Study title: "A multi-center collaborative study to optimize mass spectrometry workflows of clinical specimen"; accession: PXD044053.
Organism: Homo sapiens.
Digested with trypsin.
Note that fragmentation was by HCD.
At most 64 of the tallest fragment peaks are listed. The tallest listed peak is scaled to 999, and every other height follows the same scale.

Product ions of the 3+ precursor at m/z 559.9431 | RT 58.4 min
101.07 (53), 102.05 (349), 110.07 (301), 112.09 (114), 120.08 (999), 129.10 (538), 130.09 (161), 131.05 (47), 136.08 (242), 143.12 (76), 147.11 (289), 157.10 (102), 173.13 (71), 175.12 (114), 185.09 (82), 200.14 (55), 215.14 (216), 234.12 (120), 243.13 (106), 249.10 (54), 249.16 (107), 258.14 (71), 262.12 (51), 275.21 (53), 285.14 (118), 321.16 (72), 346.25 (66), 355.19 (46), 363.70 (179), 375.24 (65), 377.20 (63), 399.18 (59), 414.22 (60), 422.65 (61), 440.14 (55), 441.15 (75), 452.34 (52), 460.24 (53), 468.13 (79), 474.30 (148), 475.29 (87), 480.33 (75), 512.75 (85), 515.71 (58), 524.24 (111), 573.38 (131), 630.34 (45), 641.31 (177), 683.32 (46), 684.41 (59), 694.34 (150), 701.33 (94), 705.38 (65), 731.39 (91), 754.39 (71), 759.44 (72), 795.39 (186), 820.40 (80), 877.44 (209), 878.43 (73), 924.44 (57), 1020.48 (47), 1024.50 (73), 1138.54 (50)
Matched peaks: imm. E 102.05, imm. H 110.07, imm. F 120.08, y1-H2O 129.10, y1-NH3 130.09, y1 147.11, a2 215.14, b2 243.13, y2-H2O 258.14, b5++ 321.16, y3 377.20, int. FHN 399.18, y4-CH4SO 460.24, y4 524.24, b5 641.31, y6 694.34, y7-CH4SO 731.39, b6 754.39, y7 795.39, y8 924.44, y9-NH3 1020.48
Proposed peptide: LEFHNIETGIM[Oxidation]TEK - confident, 99%
Mods: oxidation on M11
Formula: C73H116N18O25S
Calculated monoisotopic mass: 1676.8080 Da
Bond coverage: 8 of 13
Source protein: Neurexin-3 (NRXN3, Q9Y4C0)
Species: Homo sapiens
Neutral mass: 1676.807 Da
Residues the ladder does not order: L1-E2, F3-N5, G9-I10, T12-E13